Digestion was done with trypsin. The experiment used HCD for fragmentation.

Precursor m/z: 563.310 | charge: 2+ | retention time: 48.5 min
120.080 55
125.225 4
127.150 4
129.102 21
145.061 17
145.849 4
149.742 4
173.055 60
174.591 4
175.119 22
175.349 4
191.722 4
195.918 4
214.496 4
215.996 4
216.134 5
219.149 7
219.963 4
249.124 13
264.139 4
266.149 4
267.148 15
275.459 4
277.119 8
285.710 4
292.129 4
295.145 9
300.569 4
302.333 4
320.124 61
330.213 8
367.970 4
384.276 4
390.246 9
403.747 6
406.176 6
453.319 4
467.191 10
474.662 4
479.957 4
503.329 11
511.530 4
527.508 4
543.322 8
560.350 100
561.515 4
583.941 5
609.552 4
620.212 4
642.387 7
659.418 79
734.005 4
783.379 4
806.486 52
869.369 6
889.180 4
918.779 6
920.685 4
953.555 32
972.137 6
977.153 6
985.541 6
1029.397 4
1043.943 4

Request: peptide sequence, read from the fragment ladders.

The precursor, m/z 563.310 with charge state 2+, has neutral mass 1124.605 Da.

Here is the y series, read from the C-terminus and starting from water plus a proton (19.018):
y1 175.119: +156.101 = R
y3 390.246: +215.127 = a mass that would fit K + S
y4 503.329: +113.083 = L/I
y5 560.350: +57.021 = G
y6 659.418: +99.068 = V
y7 806.486: +147.068 = F
y8 953.555: +147.069 = F
Last y ion to whole peptide (MH+): 172.06 = a mass that would fit D + G

b ladder, read from the N-terminal end, beginning with a proton (1.007):
b 173.055: +172.048 = a mass that would fit D + G
b 320.124: +147.069 = F
b 467.191: +147.067 = F

Together the steps give [172.048]FFVGL[215.127]R, with each open stretch written as its mass. Any L could be I.

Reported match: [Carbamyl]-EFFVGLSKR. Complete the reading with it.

172.048 Da is [Carbamyl]-E, whose residues add up to 172.048.
215.127 Da is SK, whose residues add up to 215.127.
The whole peptide comes to 1124.598 Da, against 1124.605 measured.

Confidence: secure
Peak labels: 560.35 y5, 659.42 y6, 320.12 b2, 173.06 b1, 120.08 imm(F), 806.49 y7, 953.56 y8, 175.12 y1, 145.06 a1, 267.15 int(FF-CO), 503.33 y4, 467.19 b3, 295.15 int(FF), 390.25 y3, 330.21 y6++, 543.32 y5-NH3, 642.39 y6-NH3, 403.75 y7++, 216.13 int(SK), 292.13 a2